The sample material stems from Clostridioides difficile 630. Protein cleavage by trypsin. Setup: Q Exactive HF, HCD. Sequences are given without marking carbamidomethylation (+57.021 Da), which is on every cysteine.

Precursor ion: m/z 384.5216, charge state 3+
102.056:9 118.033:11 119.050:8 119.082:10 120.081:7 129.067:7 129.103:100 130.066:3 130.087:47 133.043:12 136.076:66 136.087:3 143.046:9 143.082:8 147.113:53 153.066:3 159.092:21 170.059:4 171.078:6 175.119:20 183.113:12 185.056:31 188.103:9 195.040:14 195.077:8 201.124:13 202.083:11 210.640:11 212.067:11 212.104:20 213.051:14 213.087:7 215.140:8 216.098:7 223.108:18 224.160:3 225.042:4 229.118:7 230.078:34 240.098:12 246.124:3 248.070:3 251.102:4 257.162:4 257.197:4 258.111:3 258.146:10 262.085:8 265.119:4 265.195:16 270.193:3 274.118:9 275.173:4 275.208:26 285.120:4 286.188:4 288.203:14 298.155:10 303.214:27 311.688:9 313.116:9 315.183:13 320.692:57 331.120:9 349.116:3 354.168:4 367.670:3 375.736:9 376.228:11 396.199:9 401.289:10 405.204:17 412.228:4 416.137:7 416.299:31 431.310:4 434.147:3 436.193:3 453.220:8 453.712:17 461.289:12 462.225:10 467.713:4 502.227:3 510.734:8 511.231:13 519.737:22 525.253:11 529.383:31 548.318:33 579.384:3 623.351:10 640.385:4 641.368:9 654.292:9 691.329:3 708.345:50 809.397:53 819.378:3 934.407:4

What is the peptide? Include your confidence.
IDNTCSWKK, 99%

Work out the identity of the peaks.
y1-H2O at 129.103 | y1-NH3 at 130.087 | imm C(cam) at 133.043 | y1 at 147.113 | imm W at 159.092 | a2 at 201.124 | b2 at 229.118 | y2-H2O at 257.197 | y2 at 275.208 | int(TCS) at 349.116 | y6-H2O(2+) at 396.199 | y6(2+) at 405.204 | int(CSW-H2O) at 416.137 | int(CSW) at 434.147 | y7-H2O(2+) at 453.220 | y7-NH3(2+) at 453.712 | y3 at 461.289 | y7(2+) at 462.225 | y8-H2O(2+) at 510.734 | y8-NH3(2+) at 511.231 | y8(2+) at 519.737 | y4 at 548.318 | y5-NH3 at 691.329 | y5 at 708.345 | y6 at 809.397

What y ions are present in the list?
y1, y2, y3, y4, y5, y6, y7 and y8.

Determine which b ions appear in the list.
b2.